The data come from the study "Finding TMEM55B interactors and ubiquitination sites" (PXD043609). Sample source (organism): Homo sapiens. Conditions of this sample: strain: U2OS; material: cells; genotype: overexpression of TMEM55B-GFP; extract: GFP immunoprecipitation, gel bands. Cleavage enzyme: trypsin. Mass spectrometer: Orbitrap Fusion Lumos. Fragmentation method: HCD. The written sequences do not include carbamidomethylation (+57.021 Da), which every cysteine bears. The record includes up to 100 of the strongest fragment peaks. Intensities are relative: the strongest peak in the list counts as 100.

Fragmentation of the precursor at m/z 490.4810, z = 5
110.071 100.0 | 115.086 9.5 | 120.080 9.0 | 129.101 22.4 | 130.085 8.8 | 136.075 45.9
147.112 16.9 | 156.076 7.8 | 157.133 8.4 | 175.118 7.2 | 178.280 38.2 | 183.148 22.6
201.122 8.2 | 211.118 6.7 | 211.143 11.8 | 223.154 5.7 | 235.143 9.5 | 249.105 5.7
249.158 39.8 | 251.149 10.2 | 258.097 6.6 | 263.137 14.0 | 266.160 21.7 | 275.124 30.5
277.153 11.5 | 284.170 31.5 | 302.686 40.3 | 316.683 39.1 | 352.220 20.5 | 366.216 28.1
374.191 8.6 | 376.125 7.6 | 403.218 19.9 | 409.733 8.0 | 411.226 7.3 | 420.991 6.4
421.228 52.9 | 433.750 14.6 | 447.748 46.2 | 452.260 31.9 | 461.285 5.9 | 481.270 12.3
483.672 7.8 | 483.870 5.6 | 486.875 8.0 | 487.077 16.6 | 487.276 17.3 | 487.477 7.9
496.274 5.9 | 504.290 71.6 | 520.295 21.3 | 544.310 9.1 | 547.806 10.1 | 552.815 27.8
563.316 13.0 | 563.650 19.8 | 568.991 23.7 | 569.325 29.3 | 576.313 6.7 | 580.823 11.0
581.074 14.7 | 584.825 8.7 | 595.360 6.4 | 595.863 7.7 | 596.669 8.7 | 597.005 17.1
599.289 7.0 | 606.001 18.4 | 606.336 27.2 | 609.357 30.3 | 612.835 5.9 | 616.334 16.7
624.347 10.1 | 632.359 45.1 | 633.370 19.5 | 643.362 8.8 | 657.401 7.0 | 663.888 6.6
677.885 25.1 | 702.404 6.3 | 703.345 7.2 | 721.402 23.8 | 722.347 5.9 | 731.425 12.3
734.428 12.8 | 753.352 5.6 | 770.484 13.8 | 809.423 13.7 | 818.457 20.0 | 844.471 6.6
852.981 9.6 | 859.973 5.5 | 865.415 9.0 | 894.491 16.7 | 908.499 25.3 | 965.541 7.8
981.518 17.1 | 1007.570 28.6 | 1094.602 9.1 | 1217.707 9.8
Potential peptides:
#1 LQRPHVYLPIHLYGQLVHHK (99%)
Chemical formula: C116H178N34O25
Theoretical neutral mass: 2447.3702 Da
Error: -0.7 ppm
Explained intensity: 72%
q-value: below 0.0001
Source protein: Rapamycin-insensitive companion of mTOR (RICTOR, Q6R327)
Residues: 871-890
Protein's organism: Homo sapiens
Stretches of unproven order: L1-H5
Annotated peaks: imm. H = 110.071; y(1)-H2O+ = 129.101; y(1)-NH3+ = 130.085; imm. Y = 136.075; y(1)+ = 147.112; internal LP-CO = 183.148; y(3)++ = 211.118; internal LP = 211.143; internal IH-CO = 223.154; internal VY-CO = 235.143; internal YL-CO = 249.158; internal IH = 251.149; internal VY = 263.137; y(2)-H2O+ = 266.160; internal HH = 275.124; internal YL = 277.153; y(2)+ = 284.170; b(5)++ = 316.683; b(6)++ = 366.216; internal VHH = 374.191; y(3)-H2O+ = 403.218; y(7)++ = 409.733; y(10)+++ = 411.226; y(3)+ = 421.228; b(7)++ = 447.748; b(11)+++ = 452.260; internal LPIH = 461.285; y(12)+++ = 481.270; prec-H2O^5 = 486.875; prec-NH3^5 = 487.077; internal LVHH = 487.276; b(8)++ = 504.290; y(4)+ = 520.295; b(13)+++ = 544.310; y(9)++ = 547.806; b(9)++ = 552.815; b(14)+++ = 563.316; b(14)+++ M+1 = 563.650; b(15)+++ = 606.001; y(15)+++ = 606.336; b(10)++ = 609.357; y(10)++ = 616.334; internal PIHLY = 624.347; b(5)+ = 632.359; b(11)++ = 677.885; y(12)++ = 721.402; b(6)+ = 731.425; b(12)++ = 734.428; y(7)+ = 818.457; b(14)++ = 844.471; b(7)+ = 894.491; b(15)++ = 908.499; y(8)+ = 981.518; b(8)+ = 1007.570; y(9)+ = 1094.602; b(10)+ = 1217.707